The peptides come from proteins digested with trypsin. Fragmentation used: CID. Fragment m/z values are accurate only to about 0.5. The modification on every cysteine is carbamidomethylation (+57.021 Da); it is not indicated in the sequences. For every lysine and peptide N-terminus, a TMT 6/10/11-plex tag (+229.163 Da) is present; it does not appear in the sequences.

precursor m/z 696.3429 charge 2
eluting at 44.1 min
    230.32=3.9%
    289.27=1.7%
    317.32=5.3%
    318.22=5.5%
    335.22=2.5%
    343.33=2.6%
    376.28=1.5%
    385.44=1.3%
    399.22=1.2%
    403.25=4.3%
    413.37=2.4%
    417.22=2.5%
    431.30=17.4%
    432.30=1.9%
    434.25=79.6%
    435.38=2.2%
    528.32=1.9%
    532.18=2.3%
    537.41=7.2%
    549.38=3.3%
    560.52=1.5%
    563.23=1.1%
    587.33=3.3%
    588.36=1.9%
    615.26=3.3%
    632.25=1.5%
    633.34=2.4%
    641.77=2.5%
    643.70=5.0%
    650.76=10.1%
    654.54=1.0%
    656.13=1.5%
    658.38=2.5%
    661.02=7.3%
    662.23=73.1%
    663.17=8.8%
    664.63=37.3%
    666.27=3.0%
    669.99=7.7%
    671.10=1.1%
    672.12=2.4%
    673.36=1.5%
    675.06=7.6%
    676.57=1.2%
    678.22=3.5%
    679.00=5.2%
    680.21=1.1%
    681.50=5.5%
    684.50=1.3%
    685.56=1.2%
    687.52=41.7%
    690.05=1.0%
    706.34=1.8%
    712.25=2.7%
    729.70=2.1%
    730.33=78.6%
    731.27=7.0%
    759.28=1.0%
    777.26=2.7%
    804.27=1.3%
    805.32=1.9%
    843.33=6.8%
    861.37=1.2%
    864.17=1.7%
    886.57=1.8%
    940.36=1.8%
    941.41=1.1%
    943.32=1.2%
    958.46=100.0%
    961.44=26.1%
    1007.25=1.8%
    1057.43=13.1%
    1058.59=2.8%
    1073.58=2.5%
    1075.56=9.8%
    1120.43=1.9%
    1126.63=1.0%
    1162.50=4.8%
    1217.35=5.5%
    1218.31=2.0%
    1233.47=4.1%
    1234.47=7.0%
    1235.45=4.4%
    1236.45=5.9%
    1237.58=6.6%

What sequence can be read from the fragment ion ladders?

For precursor m/z 696.3429 and charge 2+: neutral mass 1390.671 Da.

y series read C-terminus first; origin at water plus a proton (19.018):
y2 335.22: +316.20 = a gap that could be C(+57.02) + R
y3 434.25: +99.03 = V
y4 549.38: +115.13 = D
y5 662.23: +112.85 = L/I
y6 777.26: +115.03 = D
y8 961.44: +184.18 = a gap that could be A + L/I, or P + S
y9 1075.56: +114.12 = N
Gap between the last y ion and the whole peptide (MH+): 316.12 = S with the terminal +229.16

b fragments, read from the N-terminus, starting with one proton (1.007):
b2 431.30: +430.29 = a gap that could be N + S, after taking off the terminal +229.16
b4 615.26: +183.96 = a gap that could be A + L/I, or P + S
b5 730.33: +115.07 = D
b6 843.33: +113.00 = L/I
b7 958.46: +115.13 = D
How far from the last b ion to MH+ minus water? 415.21 = a stretch of undetermined residues

Partial sequence: SN{183.96}DLDV{316.20}. Any L could be I.

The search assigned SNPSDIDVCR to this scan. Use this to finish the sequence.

183.96 = PS (calculated 184.085)
316.20 = C[Carbamidomethyl]R (calculated 316.132)
Total: 1390.671 Da calculated, 1390.671 Da from the precursor.

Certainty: 99%
Ions assigned:
ion	m/z
y2	335.22
y3	434.25
y4	549.38
y5	662.23
y6	777.26
y8	961.44
y9	1075.56
b2	431.30
b4	615.26
b5	730.33
b6	843.33
b7	958.46
y2-NH3	318.22
y3-NH3	417.22
y4-NH3	532.18
b2-H2O	413.37
b5-H2O	712.25
a2	403.25
a4	587.33
b8 or y9-H2O	1057.43
precursor-H2O++	687.52
b2 13C	432.30
y3 13C	435.38
y5 13C	663.17
b5 13C	731.27